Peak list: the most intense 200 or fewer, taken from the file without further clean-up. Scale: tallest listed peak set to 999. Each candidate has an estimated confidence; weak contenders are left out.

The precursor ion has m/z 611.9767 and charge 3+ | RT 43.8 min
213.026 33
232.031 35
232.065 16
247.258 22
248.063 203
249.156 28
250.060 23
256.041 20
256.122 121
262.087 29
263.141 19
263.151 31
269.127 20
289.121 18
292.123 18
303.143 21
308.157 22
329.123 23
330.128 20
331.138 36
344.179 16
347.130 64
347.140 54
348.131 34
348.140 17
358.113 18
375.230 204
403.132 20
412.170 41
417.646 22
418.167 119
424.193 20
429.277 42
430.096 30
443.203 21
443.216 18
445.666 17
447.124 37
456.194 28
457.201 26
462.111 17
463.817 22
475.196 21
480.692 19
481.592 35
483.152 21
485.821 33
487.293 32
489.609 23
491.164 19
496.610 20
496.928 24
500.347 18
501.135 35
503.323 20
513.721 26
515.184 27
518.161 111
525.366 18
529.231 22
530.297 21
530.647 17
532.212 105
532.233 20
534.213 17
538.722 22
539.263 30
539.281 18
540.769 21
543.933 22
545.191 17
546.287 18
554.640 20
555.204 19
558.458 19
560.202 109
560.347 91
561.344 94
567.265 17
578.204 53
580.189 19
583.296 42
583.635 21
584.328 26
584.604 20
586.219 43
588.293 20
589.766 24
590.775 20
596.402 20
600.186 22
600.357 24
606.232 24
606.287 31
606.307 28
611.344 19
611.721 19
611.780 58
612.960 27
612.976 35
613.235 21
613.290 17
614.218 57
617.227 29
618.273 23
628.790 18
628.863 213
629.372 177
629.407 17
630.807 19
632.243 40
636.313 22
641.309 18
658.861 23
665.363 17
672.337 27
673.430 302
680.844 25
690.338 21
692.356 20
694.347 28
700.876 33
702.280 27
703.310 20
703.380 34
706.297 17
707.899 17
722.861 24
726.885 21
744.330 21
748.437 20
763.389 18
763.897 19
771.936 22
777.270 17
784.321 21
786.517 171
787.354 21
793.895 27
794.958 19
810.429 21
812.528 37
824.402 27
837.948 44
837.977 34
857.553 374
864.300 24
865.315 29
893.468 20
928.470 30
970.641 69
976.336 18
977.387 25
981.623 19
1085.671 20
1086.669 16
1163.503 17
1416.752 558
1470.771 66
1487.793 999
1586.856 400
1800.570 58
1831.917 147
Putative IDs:
- SC[+57.0215]VAC[+57.0215]GNDIALIK[+57.0215]LSR (75%)
Observed mass: 1832.908 Da
Peaks accounted for: 375.230 is y3+ +LSR, 560.347 is y4+ +K[+57.0215], 673.430 is y5+ +I, 786.517 is y6+ +L, 857.553 is y7+ +A, 429.277 is y7++, 970.641 is y8+ +I, 485.821 is y8++, 1085.671 is y9+ +D, 600.357 is y10++ +N, 628.863 is y11++ +G, 1416.752 is y12+ +C[+57.0215], 1487.793 is y13+ +A, 1586.856 is y14+ +V, 347.140 is b3+ +SC[+57.0215]V, 418.167 is b4+ +A, 578.204 is b5+ +C[+57.0215], 864.300 is b8+ +GND, 977.387 is b9+ +I, 1470.771 is y13-NH3+, 329.123 is b3-H2O+, 560.202 is b5-H2O+, 606.307 is p-NH3+++, 447.124 is int C[+57.0215]GND, 348.140 is b3+ isotope, 1086.669 is y9+ isotope

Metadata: The proteins underwent trypsin digestion.